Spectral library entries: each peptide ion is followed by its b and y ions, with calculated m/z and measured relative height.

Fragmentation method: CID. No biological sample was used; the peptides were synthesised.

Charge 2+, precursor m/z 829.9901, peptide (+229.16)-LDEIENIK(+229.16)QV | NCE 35
343.254;46%[b_1]  415.768;4%[y_5²⁺]  458.281;76%[b_2]  480.290;2%[y_6²⁺]  587.324;51%[b_3]  601.353;4%[y_8²⁺]  603.403;37%[y_3]  658.867;2%[y_9²⁺]
700.408;27%[b_4]  707.421;100%[b_8²⁺]  716.487;21%[y_4]  771.451;97%[b_9²⁺]  943.493;21%[b_6]  959.572;27%[y_6]  1056.578;26%[b_7]  1072.656;27%[y_7]
1201.699;51%[y_8]  1316.726;24%[y_9]  1413.835;3%[b_8]

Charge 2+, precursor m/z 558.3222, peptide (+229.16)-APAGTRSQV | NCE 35
246.145;1%[y_2]  301.207;54%[b_1]  392.237;21%[b_6²⁺]  398.260;2%[b_2]  408.222;3%[y_8²⁺]  435.753;5%[b_7²⁺]  469.297;7%[b_3]  499.783;24%[b_8²⁺]
526.319;8%[b_4]  627.366;6%[b_5]  647.347;3%[y_6]  718.384;3%[y_7]  815.437;100%[y_8]

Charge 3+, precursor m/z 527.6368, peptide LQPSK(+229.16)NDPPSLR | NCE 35
242.150;14%[b_2]  285.174;4%[y_5²⁺]  392.250;1%[b_5²⁺]  449.271;2%[b_6²⁺]  472.288;1%[y_4]  506.785;12%[b_7²⁺]  569.341;18%[y_5]  578.338;1%[y_8²⁺]
621.854;2%[y_9²⁺]  670.380;100%[y_10²⁺]  798.410;1%[y_7]

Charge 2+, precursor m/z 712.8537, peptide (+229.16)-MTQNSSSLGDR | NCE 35
347.167;6%[y_3]  361.211;25%[b_1]  418.199;8%[y_8²⁺]  460.251;19%[y_4]  462.258;17%[b_2]  482.228;6%[y_9²⁺]  532.752;6%[y_10²⁺]  547.283;14%[y_5]
590.317;22%[b_3]  634.315;28%[y_6]  721.348;19%[y_7]  791.392;17%[b_5]  835.390;22%[y_8]  878.424;28%[b_6]  963.449;14%[y_9]  965.456;33%[b_7]
1064.497;58%[y_10]  1078.540;28%[b_8]  1135.562;11%[b_9]  1250.588;100%[b_10]

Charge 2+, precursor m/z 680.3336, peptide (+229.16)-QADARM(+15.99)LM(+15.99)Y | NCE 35
358.229;6%[b_1]  429.266;4%[b_2]  459.737;2%[b_6²⁺]  516.279;4%[b_7²⁺]  544.293;100%[b_3]  589.236;4%[y_4]  589.797;11%[b_8²⁺]  615.330;11%[b_4]
771.431;2%[b_5]  816.374;56%[y_6]  931.401;2%[y_7]  1002.438;4%[y_8]

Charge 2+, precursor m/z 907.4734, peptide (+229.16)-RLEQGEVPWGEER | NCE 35
304.162;22%[y_2]  386.271;15%[b_1]  387.182;5%[y_6²⁺]  433.204;1%[y_3]  471.764;9%[b_6²⁺]  490.226;4%[y_4]  499.355;8%[b_2]  521.298;3%[b_7²⁺]
569.825;6%[b_8²⁺]  628.398;35%[b_3]  662.864;3%[b_9²⁺]  676.305;4%[y_5]  691.375;5%[b_10²⁺]  714.841;5%[y_12²⁺]  755.896;15%[b_11²⁺]  756.457;28%[b_4]
773.358;53%[y_6]  813.478;12%[b_5]  820.418;30%[b_12²⁺]  872.426;69%[y_7]  942.521;100%[b_6]  1001.469;5%[y_8]  1041.589;52%[b_7]  1058.490;15%[y_9]
1138.642;3%[b_8]  1186.549;32%[y_10]  1315.591;9%[y_11]  1324.721;9%[b_9]  1381.743;7%[b_10]  1428.675;26%[y_12]  1510.785;47%[b_11]  1639.828;32%[b_12]

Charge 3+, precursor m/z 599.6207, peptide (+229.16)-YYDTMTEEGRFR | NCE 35
175.119;2%[y_1]  268.159;11%[y_4²⁺]  322.187;4%[y_2]  332.680;10%[y_5²⁺]  393.234;3%[b_1]  397.201;2%[y_6²⁺]  447.725;3%[y_7²⁺]  478.288;1%[y_3]
513.245;2%[y_8²⁺]  535.310;5%[y_4]  556.297;5%[b_2]  563.769;100%[y_9²⁺]  621.283;2%[y_10²⁺]  664.353;2%[y_5]  671.324;42%[b_3]  702.814;1%[y_11²⁺]
738.337;11%[b_10²⁺]  772.371;11%[b_4]  793.395;1%[y_6]  811.872;7%[b_11²⁺]  894.443;2%[y_7]  903.412;5%[b_5]  1004.460;2%[b_6]  1133.502;2%[b_7]
1262.545;2%[b_8]

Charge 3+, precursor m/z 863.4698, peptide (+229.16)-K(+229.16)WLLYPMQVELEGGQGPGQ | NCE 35
301.151;7%[y_3]  358.172;11%[y_4]  387.257;2%[b_2²⁺]  443.799;5%[b_3²⁺]  486.231;3%[y_5]  500.341;11%[b_4²⁺]  543.252;3%[y_6]  581.873;14%[b_5²⁺]
587.428;2%[b_1]  600.274;11%[y_7]  630.399;1%[b_6²⁺]  695.920;6%[b_7²⁺]  729.316;7%[y_8]  759.949;12%[b_8²⁺]  773.507;9%[b_2]  809.483;23%[b_9²⁺]
842.400;16%[y_9]  874.005;13%[b_10²⁺]  886.591;2%[b_3]  930.547;18%[b_11²⁺]  971.443;5%[y_10]  995.068;57%[b_12²⁺]  999.676;4%[b_4]  1023.579;17%[b_13²⁺]
1052.089;10%[b_14²⁺]  1070.511;3%[y_11]  1116.119;100%[b_15²⁺]  1144.629;67%[b_16²⁺]  1162.739;5%[b_5]  1198.570;1%[y_12]  1221.666;11%[b_18²⁺]  1426.663;3%[y_14]

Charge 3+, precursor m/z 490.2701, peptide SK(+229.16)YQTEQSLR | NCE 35
175.119;7%[y_1]  223.152;1%[b_2²⁺]  252.150;2%[y_4²⁺]  288.203;6%[y_2]  304.684;8%[b_3²⁺]  316.672;1%[y_5²⁺]  367.196;13%[y_6²⁺]  368.713;35%[b_4²⁺]
375.235;19%[y_3]  419.237;16%[b_5²⁺]  431.225;16%[y_7²⁺]  445.297;100%[b_2]  483.758;4%[b_6²⁺]  503.294;51%[y_4]  512.757;20%[y_8²⁺]  547.788;10%[b_7²⁺]
591.304;7%[b_8²⁺]  608.361;28%[b_3]  632.336;33%[y_5]  647.846;5%[b_9²⁺]  691.385;2%[y_9²⁺]  733.384;72%[y_6]  736.419;12%[b_4]  837.467;2%[b_5]
861.442;3%[y_7]

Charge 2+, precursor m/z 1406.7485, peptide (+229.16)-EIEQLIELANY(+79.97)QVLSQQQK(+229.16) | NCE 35
472.297;9%[b_2]  504.334;8%[y_2]  601.339;19%[b_3]  632.393;11%[y_3]  729.398;43%[b_4]  760.451;15%[y_4]  772.887;2%[y_10²⁺]  808.406;3%[y_11²⁺]
842.482;69%[b_5]  847.484;55%[y_5]  929.469;3%[y_13²⁺]  955.566;80%[b_6]  960.568;40%[y_6]  986.011;6%[y_14²⁺]  1042.553;5%[y_15²⁺]  1059.636;26%[y_7]
1084.609;100%[b_7]  1106.582;8%[y_16²⁺]  1171.104;19%[y_17²⁺]  1187.695;30%[y_8]  1197.693;83%[b_8]  1227.646;7%[y_18²⁺]  1268.730;54%[b_9]  1382.773;20%[b_10]
1430.724;13%[y_9]  1544.767;48%[y_10]  1615.804;57%[y_11]  1625.802;13%[b_11]  1728.888;41%[y_12]  1753.861;18%[b_12]  1852.930;25%[b_13]  1857.931;11%[y_13]
1966.014;24%[b_14]  1971.015;24%[y_14]

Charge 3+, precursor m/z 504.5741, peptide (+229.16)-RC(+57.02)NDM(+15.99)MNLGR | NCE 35
175.119;1%[y_1]  230.137;1%[y_4²⁺]  388.190;14%[b_4²⁺]  459.267;1%[y_4]  483.710;100%[y_8²⁺]  590.308;1%[y_5]  669.302;3%[b_9²⁺]  737.343;3%[y_6]

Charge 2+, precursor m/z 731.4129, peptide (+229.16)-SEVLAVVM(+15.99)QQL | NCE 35
260.160;2%[y_2]  388.219;7%[y_3]  446.245;4%[b_2]  535.254;32%[y_4]  545.313;16%[b_3]  634.323;66%[y_5]  658.397;35%[b_4]  804.428;14%[y_7]
828.503;100%[b_6]  917.512;12%[y_8]  927.571;54%[b_7]  1016.581;2%[y_9]  1074.607;22%[b_8]  1202.665;9%[b_9]

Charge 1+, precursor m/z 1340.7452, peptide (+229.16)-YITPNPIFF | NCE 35
393.234;17%[b_1]  506.318;37%[b_2]  523.292;14%[y_4]  607.365;100%[b_3]  637.334;2%[y_5]  704.418;2%[b_4]  734.387;23%[y_6]  818.461;77%[b_5]
835.435;7%[y_7]  915.514;13%[b_6]  948.519;4%[y_8]  1028.598;60%[b_7]  1175.666;55%[b_8]